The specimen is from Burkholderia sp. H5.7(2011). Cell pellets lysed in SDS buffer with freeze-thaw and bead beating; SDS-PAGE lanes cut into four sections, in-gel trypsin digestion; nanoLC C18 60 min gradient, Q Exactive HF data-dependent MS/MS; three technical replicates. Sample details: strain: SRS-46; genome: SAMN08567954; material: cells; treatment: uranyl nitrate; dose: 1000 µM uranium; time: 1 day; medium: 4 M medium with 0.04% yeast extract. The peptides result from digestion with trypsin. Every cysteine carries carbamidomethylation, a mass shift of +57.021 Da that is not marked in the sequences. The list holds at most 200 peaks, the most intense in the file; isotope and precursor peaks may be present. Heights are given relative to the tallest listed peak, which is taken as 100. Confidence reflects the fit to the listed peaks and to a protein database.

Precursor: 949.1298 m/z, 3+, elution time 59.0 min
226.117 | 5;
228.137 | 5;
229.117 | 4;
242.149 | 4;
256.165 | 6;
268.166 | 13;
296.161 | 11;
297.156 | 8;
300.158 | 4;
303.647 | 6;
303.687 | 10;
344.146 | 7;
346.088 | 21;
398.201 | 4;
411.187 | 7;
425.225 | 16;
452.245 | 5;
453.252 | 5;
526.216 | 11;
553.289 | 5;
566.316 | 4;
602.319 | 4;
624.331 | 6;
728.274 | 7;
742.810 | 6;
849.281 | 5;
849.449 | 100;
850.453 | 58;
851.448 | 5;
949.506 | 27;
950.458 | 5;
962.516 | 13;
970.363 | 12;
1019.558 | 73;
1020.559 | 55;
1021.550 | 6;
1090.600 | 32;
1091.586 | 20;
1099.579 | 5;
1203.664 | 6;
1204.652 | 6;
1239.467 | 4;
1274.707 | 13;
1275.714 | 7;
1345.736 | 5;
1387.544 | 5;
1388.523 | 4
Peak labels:
y4	452.245
y5 +T	553.289
y6 +A	624.331
y8 +PQ	849.449
y8++	425.225
y9 +L	962.516
y10 +G	1019.558
y11 +A	1090.600
y12 +L	1203.664
y13 +A	1274.707
y14 +A	1345.736
b3 +[Gln->pyro-Glu]-QAI	296.161
b4 +D	411.187
b5 +D	526.216
b7 +DS	728.274
b9 +NQ	970.363
b13	1387.544
b12-NH3	1239.467
a3	268.166
int PQ	226.117
int ID	229.117
int LAG	242.149
int LAA	256.165
int PQA	297.156
int IDD	344.146
int DDD	346.088
int PQAT	398.201
y8 M+1	850.453
y10 M+1	1020.559
y13 M+1	1275.714
Peptide: [Gln->pyro-Glu]-QAIDDDSNQTGQMLAALAGLPQATFASK
Conf.: secure
Other candidates: none found
Elemental formula: C121H193N33O44S
Monoisotopic mass: 2844.3600 Da
Intensity explained: 80%
Backbone bonds with an ion: 16 of 27
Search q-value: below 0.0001
Order taken from the database: Q1-I3, D6-S7, N8-Q9, T10-M13, P21-Q22, F25-K28